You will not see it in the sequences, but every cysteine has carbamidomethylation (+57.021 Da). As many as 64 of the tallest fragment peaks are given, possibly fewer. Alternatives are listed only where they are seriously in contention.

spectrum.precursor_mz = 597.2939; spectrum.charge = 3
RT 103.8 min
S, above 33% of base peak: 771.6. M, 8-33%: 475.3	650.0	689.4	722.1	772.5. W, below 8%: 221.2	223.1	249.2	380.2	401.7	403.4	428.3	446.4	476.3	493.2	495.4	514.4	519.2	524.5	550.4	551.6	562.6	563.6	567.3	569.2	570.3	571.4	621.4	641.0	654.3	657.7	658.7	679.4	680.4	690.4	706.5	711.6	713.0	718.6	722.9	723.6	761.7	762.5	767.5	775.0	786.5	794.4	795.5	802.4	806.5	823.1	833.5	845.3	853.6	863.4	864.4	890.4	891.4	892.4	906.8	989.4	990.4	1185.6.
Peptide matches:
1. TFVEDKIYDEFVER	secure
Mods: none
Precursor error: +1.6 ppm
Bonds covered: 9 of 13
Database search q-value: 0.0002
Ions assigned: 771.6 = y12++, 722.1 = y11++, 221.2 = a2, 657.7 = y10++, 249.2 = b2, 550.4 = y4, 679.4 = y5, 794.4 = y6, 403.4 = y3, 845.3 = y13++, 680.4 = y5 iso1, 833.5 = b7, 795.5 = y6 iso1

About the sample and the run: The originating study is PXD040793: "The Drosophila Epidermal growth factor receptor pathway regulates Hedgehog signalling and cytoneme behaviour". Sample species: Drosophila melanogaster. Protein digestion was performed with trypsin. Fragment spectra were generated by CID and measured on LTQ Orbitrap Velos. Low-resolution MS/MS; allow 0.5 m/z on fragment masses.